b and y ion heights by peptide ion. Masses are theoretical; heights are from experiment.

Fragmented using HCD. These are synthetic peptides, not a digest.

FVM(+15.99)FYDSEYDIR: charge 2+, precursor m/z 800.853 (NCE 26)
* 175.119 11 "y1"
* 247.144 37 "b2"
* 288.203 56 "y2"
* 394.180 90 "b3"
* 403.230 10 "y3"
* 541.248 22 "b4"
* 566.293 17 "y4"
* 677.785 77 "y10++"
* 695.336 13 "y5"
* 704.311 12 "b5"
* 727.319 10 "y11++"
* 782.368 45 "y6"
* 819.338 6 "b6"
* 897.395 100 "y7"
* 1035.413 3 "b8"
* 1060.458 97 "y8"
* 1207.527 99 "y9"
* 1313.503 1 "b10"
* 1354.562 40 "y10"

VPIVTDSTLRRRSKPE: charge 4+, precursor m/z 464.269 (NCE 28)
* 197.128 5 "b2"
* 310.213 3 "b3"
* 410.574 21 "y10+++"
* 464.775 3 "y7++"
* 482.599 8 "y12+++"
* 515.622 60 "y13+++"
* 553.316 68 "y14+++"
* 585.667 100 "y15+++"
* 615.357 6 "y10++"
* 723.395 10 "y12++"
* 772.929 13 "y13++"
* 829.471 3 "y14++"

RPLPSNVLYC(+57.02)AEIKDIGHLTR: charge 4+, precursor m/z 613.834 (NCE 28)
* 175.119 2 "y1"
* 254.161 5 "b2"
* 263.658 3 "y4++"
* 276.167 3 "y2"
* 292.169 3 "y5++"
* 333.190 4 "b6++"
* 348.711 9 "y6++"
* 367.245 7 "b3"
* 382.724 17 "b7++"
* 389.251 6 "y3"
* 418.238 1 "y11+++"
* 439.266 6 "b8++"
* 470.272 4 "y8++"
* 471.582 8 "y12+++"
* 520.798 2 "b9++"
* 525.936 19 "y13+++"
* 526.814 5 "y9++"
* 551.330 5 "b5"
* 563.631 8 "y14+++"
* 583.331 6 "y5"
* 586.307 2 "b15+++"
* 591.336 6 "y10++"
* 596.654 3 "y15+++"
* 626.854 20 "y11++"
* 636.332 1 "b11++"
* 665.373 51 "b6"
* 688.695 2 "b18+++"
* 696.415 5 "y6"
* 700.853 1 "b12++"
* 706.869 48 "y12++"
* 757.395 1 "b13++"
* 764.441 44 "b7"
* 788.401 100 "y13++"
* 811.442 9 "y7"
* 844.943 43 "y14++"
* 877.525 20 "b8"
* 878.956 7 "b15++"
* 894.477 5 "y15++"
* 939.537 6 "y8"
* 951.499 2 "y16++"
* 1040.589 4 "b9"
* 1052.621 4 "y9"
* 1181.664 2 "y10"

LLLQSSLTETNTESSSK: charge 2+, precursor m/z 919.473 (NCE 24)
* 147.113 5 "y1"
* 227.175 71 "b2"
* 234.145 7 "y2"
* 321.177 11 "y3"
* 340.259 19 "b3"
* 408.209 21 "y4"
* 468.318 20 "b4"
* 537.251 9 "y5"
* 555.350 14 "b5"
* 638.299 9 "y6"
* 642.382 11 "b6"
* 685.818 4 "y13++"
* 749.847 28 "y14++"
* 752.342 15 "y7"
* 755.466 7 "b7"
* 806.389 49 "y15++"
* 853.390 39 "y8"
* 856.514 6 "b8"
* 862.931 4 "y16++"
* 982.432 51 "y9"
* 985.556 6 "b9"
* 1083.480 94 "y10"
* 1086.604 2 "b10"
* 1196.564 42 "y11"
* 1283.596 58 "y12"
* 1301.695 2 "b12"
* 1370.628 100 "y13"
* 1498.687 28 "y14"
* 1611.771 14 "y15"

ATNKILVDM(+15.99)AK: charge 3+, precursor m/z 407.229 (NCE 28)
* 147.113 16 "y1"
* 173.092 18 "b2"
* 218.150 16 "y2"
* 287.135 4 "b3"
* 290.144 5 "y5++"
* 365.185 23 "y3"
* 415.230 23 "b4"
* 467.276 15 "y8++"
* 480.212 84 "y4"
* 524.297 18 "y9++"
* 528.314 71 "b5"
* 574.821 14 "y10++"
* 579.281 100 "y5"
* 641.398 28 "b6"
* 692.365 87 "y6"
* 805.449 47 "y7"
* 933.544 7 "y8"

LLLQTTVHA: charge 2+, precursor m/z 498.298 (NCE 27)
* 227.114 19 "y2"
* 227.175 69 "b2"
* 326.182 4 "y3"
* 328.672 2 "y6++"
* 340.259 7 "b3"
* 385.214 24 "y7++"
* 427.230 7 "y4"
* 441.756 5 "y8++"
* 468.318 2 "b4"
* 528.278 37 "y5"
* 656.336 38 "y6"
* 769.420 100 "y7"
* 882.504 13 "y8"

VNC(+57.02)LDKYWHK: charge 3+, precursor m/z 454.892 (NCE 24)
* 147.113 4 "y1"
* 214.119 7 "b2"
* 284.172 3 "y2"
* 374.149 2 "b3"
* 381.208 3 "y5++"
* 438.722 3 "y6++"
* 470.251 4 "y3"
* 495.264 6 "y7++"
* 575.279 40 "y8++"
* 632.301 100 "y9++"
* 633.314 16 "y4"
* 730.355 1 "b6"
* 761.409 2 "y5"
* 876.436 3 "y6"
* 989.520 3 "y7"

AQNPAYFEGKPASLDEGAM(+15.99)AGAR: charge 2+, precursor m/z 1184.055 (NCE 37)
* 175.119 23 "y1"
* 200.103 100 "b2"
* 303.178 13 "y3"
* 314.146 65 "b3"
* 374.215 29 "y4"
* 411.199 19 "b4"
* 482.236 26 "b5"
* 631.296 6 "y13++"
* 645.299 16 "b6"
* 649.309 19 "y7"
* 778.351 39 "y8"
* 792.367 10 "b7"
* 893.378 10 "y9"
* 1006.462 6 "y10"
* 1027.486 6 "y20++"
* 1093.494 6 "y11"
* 1164.531 3 "y12"
* 1261.584 87 "y13"
* 1446.701 13 "y15"
* 1575.743 10 "y16"

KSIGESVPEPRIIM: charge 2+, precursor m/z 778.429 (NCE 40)
* 216.134 10 "b2"
* 263.142 1 "y2"
* 329.218 5 "b3"
* 386.240 2 "b4"
* 532.328 2 "y4"
* 590.820 1 "b11++"
* 602.314 3 "b6"
* 629.380 100 "y5"
* 701.383 3 "b7"
* 758.423 2 "y6"
* 855.476 53 "y7"
* 954.544 7 "y8"
* 1024.531 1 "b10"
* 1041.576 19 "y9"
* 1170.619 6 "y10"
* 1227.640 22 "y11"
* 1340.724 8 "y12"
* 1427.756 8 "y13"

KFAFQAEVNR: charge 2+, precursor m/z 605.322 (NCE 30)
* 175.119 19 "y1"
* 276.171 14 "b2"
* 347.208 11 "b3"
* 388.230 8 "y3"
* 494.276 6 "b4"
* 517.273 10 "y4"
* 588.310 38 "y5"
* 693.372 4 "b6"
* 716.369 34 "y6"
* 822.414 3 "b7"
* 863.437 51 "y7"
* 921.483 4 "b8"
* 934.474 100 "y8"
* 1081.542 73 "y9"

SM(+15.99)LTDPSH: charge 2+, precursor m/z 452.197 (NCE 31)
* 156.077 66 "y1"
* 235.075 52 "b2"
* 243.109 20 "y2"
* 340.162 100 "y3"
* 455.188 19 "y4"
* 556.236 25 "y5"
* 669.320 43 "y6"

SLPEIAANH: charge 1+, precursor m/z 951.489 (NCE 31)
* 156.077 51 "y1"
* 201.123 4 "b2"
* 270.120 69 "y2"
* 298.176 5 "b3"
* 341.157 61 "y3"
* 412.194 77 "y4"
* 427.219 30 "b4"
* 525.278 35 "y5"
* 540.303 19 "b5"
* 611.340 15 "b6"
* 682.377 9 "b7"
* 751.373 100 "y7"
* 796.420 4 "b8"

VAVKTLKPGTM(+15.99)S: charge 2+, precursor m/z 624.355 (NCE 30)
* 106.050 3 "y1"
* 171.113 53 "b2"
* 253.085 9 "y2"
* 270.181 20 "b3"
* 398.276 15 "b4"
* 489.768 49 "y9++"
* 499.324 21 "b5"
* 508.207 100 "y5"
* 539.302 39 "y10++"
* 571.834 11 "b11++"
* 574.821 36 "y11++"
* 612.408 20 "b6"
* 636.302 31 "y6"
* 740.503 14 "b7"
* 749.386 30 "y7"
* 850.434 95 "y8"
* 978.529 40 "y9"
* 1077.597 12 "y10"

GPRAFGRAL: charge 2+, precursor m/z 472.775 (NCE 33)
* 132.102 26 "y1"
* 155.081 11 "b2"
* 203.139 22 "y2"
* 311.183 19 "b3"
* 371.709 59 "b7++"
* 382.220 7 "b4"
* 395.738 7 "y7++"
* 407.228 15 "b8++"
* 444.264 15 "y8++"
* 529.288 15 "b5"
* 563.330 44 "y5"
* 586.310 19 "b6"
* 634.367 100 "y6"